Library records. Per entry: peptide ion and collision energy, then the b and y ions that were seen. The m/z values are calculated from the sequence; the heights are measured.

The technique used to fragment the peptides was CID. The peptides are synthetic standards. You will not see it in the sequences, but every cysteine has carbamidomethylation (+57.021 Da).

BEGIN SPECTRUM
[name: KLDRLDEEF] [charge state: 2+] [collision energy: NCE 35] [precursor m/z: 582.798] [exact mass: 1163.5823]
# m/z rel_int label
166.086 0.045 y(1)
242.186 0.047 b(2)
257.161 0.009 b(4) 2+
295.129 0.040 y(2)
357.213 0.112 b(3)
371.216 0.145 b(6) 2+
404.695 0.008 y(6) 2+
424.171 0.051 y(3)
435.738 0.096 b(7) 2+
462.209 0.010 y(7) 2+
500.259 1.000 b(8) 2+
513.314 0.050 b(4)
539.198 0.038 y(4)
626.398 0.044 b(5)
652.282 0.007 y(5)
741.425 0.409 b(6)
808.384 0.179 y(6)
870.468 0.187 b(7)
923.411 0.263 y(7)
999.511 0.160 b(8)
1036.495 0.304 y(8)
END SPECTRUM

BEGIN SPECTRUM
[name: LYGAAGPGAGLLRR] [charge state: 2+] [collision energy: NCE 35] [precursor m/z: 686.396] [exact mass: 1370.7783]
# m/z rel_int label
277.155 0.242 b(2)
331.220 0.033 y(2)
334.176 0.392 b(3)
371.738 0.039 y(7) 2+
405.213 0.081 b(4)
420.264 0.326 y(8) 2+
444.304 0.048 y(3)
448.775 0.446 y(9) 2+
476.250 0.194 b(5)
484.293 0.293 y(10) 2+
519.812 0.176 y(11) 2+
533.272 0.089 b(6)
548.323 1.000 y(12) 2+
557.388 0.049 y(4)
599.341 0.047 b(13) 2+
614.410 0.132 y(5)
629.854 0.705 y(13) 2+
630.325 0.705 b(7)
687.346 0.002 b(8)
742.468 0.078 y(7)
758.383 0.050 b(9)
815.405 0.021 b(10)
839.521 0.202 y(8)
896.542 0.231 y(9)
928.489 0.042 b(11)
967.580 0.109 y(10)
1038.617 0.029 y(11)
1041.573 0.025 b(12)
1095.638 0.199 y(12)
1197.674 0.780 b(13)
1258.702 0.007 y(13)
END SPECTRUM

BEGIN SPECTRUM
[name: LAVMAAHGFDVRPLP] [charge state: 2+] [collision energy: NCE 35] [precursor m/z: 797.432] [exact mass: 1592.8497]
# m/z rel_int label
229.155 0.001 y(2)
284.197 0.010 b(3)
326.207 0.238 y(3)
376.200 0.003 b(8) 2+
415.237 0.002 b(4)
482.309 0.018 y(4)
486.274 0.018 b(5)
507.247 0.029 b(10) 2+
519.280 0.007 y(9) 2+
557.312 0.043 b(6)
581.377 0.012 y(5)
590.317 0.018 y(11) 2+
634.832 0.053 b(12) 2+
683.358 0.759 b(13) 2+
694.370 0.015 b(7)
696.404 0.024 y(6)
739.900 1.000 b(14) 2+
751.392 0.029 b(8)
843.472 0.001 y(7)
898.460 0.006 b(9)
900.494 0.004 y(8)
1013.487 0.001 b(10)
1037.553 0.043 y(9)
1108.590 0.008 y(10)
1179.627 0.055 y(11)
1268.657 0.004 b(12)
1365.710 0.003 b(13)
1478.794 0.010 b(14)
1480.773 0.009 y(14)
END SPECTRUM

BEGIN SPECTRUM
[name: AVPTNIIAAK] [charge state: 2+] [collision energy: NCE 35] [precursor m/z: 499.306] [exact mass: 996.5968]
# m/z rel_int label
147.113 0.002 y(1)
171.113 0.031 b(2)
218.150 0.001 y(2)
258.181 0.001 y(5) 2+
268.166 0.001 b(3)
289.187 0.005 y(3)
315.203 0.001 y(6) 2+
365.727 0.001 y(7) 2+
369.213 0.001 b(4)
402.271 0.002 y(4)
414.253 1.000 y(8) 2+
463.787 0.003 y(9) 2+
483.256 0.004 b(5)
515.355 0.002 y(5)
596.340 0.003 b(6)
629.398 0.005 y(6)
709.424 0.005 b(7)
730.446 0.004 y(7)
780.461 0.002 b(8)
827.499 0.183 y(8)
851.499 0.006 b(9)
926.567 0.001 y(9)
END SPECTRUM

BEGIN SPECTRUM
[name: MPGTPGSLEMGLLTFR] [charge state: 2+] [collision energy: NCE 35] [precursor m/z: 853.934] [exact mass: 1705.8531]
# m/z rel_int label
286.122 0.008 b(3)
322.187 0.011 y(2)
387.170 0.099 b(4)
423.235 0.030 y(3)
484.222 0.008 b(5)
536.319 0.047 y(4)
541.244 0.004 b(6)
612.326 0.001 y(11) 2+
628.276 0.004 b(7)
649.403 0.016 y(5)
660.853 0.320 y(12) 2+
706.425 0.080 y(6)
711.376 0.037 y(13) 2+
739.887 0.010 y(14) 2+
741.360 0.006 b(8)
788.414 0.213 y(15) 2+
837.465 0.105 y(7)
870.403 0.014 b(9)
966.508 0.111 y(8)
1001.443 0.018 b(10)
1058.464 0.004 b(11)
1079.592 0.059 y(9)
1166.624 0.051 y(10)
1171.549 0.019 b(12)
1223.645 0.061 y(11)
1284.633 0.017 b(13)
1320.698 1.000 y(12)
1385.680 0.006 b(14)
1421.746 0.019 y(13)
1478.767 0.060 y(14)
1532.749 0.005 b(15)
1575.820 0.010 y(15)
END SPECTRUM

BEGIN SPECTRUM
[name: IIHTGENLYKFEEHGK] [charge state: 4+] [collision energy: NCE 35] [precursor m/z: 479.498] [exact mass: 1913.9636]
# m/z rel_int label
147.113 0.006 y(1)
171.100 0.018 y(3) 2+
200.431 0.032 y(5) 3+
204.134 0.018 y(2)
227.175 0.102 b(2)
235.622 0.038 y(4) 2+
249.454 0.020 y(6) 3+
261.655 0.011 b(5) 2+
292.152 0.024 y(7) 3+
300.143 0.014 y(5) 2+
326.177 0.023 b(6) 2+
341.193 0.032 y(3)
346.507 0.061 y(8) 3+
364.234 0.107 b(3)
373.677 0.093 y(6) 2+
383.198 0.107 b(7) 2+
384.201 0.087 y(9) 3+
422.216 0.092 y(10) 3+
437.725 0.056 y(7) 2+
439.740 0.053 b(8) 2+
465.230 0.040 y(11) 3+
465.282 0.040 b(4)
517.919 0.158 y(13) 3+
519.256 0.501 y(8) 2+
521.272 0.019 b(9) 2+
522.303 0.014 b(5)
563.606 1.000 y(14) 3+
571.286 0.026 b(14) 3+
575.798 0.228 y(9) 2+
585.319 0.018 b(10) 2+
590.293 0.024 b(15) 3+
599.278 0.028 y(5)
601.300 0.205 y(15) 3+
632.820 0.258 y(10) 2+
651.346 0.052 b(6)
658.854 0.006 b(11) 2+
725.852 0.041 y(12) 2+
746.347 0.084 y(6)
765.389 0.113 b(7)
776.376 0.038 y(13) 2+
787.896 0.008 b(13) 2+
878.473 0.023 b(8)
884.936 0.001 b(15) 2+
1037.505 0.005 y(8)
1041.536 0.010 b(9)
END SPECTRUM

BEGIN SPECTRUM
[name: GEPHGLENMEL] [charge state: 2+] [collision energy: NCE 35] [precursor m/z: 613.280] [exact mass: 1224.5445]
# m/z rel_int label
187.071 0.007 b(2)
261.145 0.035 y(2)
284.124 0.003 b(3)
296.148 0.013 b(6) 2+
360.669 0.001 b(7) 2+
392.185 0.049 y(3)
421.183 0.013 b(4)
478.204 0.009 b(5)
483.211 0.080 b(9) 2+
506.228 0.016 y(4)
520.247 0.105 y(9) 2+
547.732 1.000 b(10) 2+
584.769 0.076 y(10) 2+
591.289 0.081 b(6)
635.271 0.011 y(5)
720.331 0.065 b(7)
748.355 0.002 y(6)
805.376 0.012 y(7)
834.374 0.042 b(8)
942.435 0.002 y(8)
965.415 0.119 b(9)
1039.488 0.023 y(9)
1094.457 0.040 b(10)
1168.530 0.001 y(10)
END SPECTRUM

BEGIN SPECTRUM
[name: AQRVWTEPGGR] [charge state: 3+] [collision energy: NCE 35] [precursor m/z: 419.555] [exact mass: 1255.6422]
# m/z rel_int label
145.085 0.001 y(3) 2+
175.119 0.009 y(1)
193.611 0.327 y(4) 2+
200.103 0.021 b(2)
228.140 0.012 b(4) 2+
232.140 0.013 y(2)
258.132 0.014 y(5) 2+
289.162 0.111 y(3)
308.656 0.035 y(6) 2+
321.180 0.130 b(5) 2+
356.204 0.021 b(3)
371.703 0.134 b(6) 2+
386.215 1.000 y(4)
401.696 0.041 y(7) 2+
436.225 0.466 b(7) 2+
451.230 0.011 y(8) 2+
455.272 0.031 b(4)
484.751 0.035 b(8) 2+
513.262 0.003 b(9) 2+
515.257 0.099 y(5)
529.281 0.140 y(9) 2+
541.773 0.003 b(10) 2+
593.310 0.022 y(10) 2+
616.305 0.086 y(6)
641.352 0.098 b(5)
742.399 0.050 b(6)
802.384 0.006 y(7)
871.442 0.131 b(7)
END SPECTRUM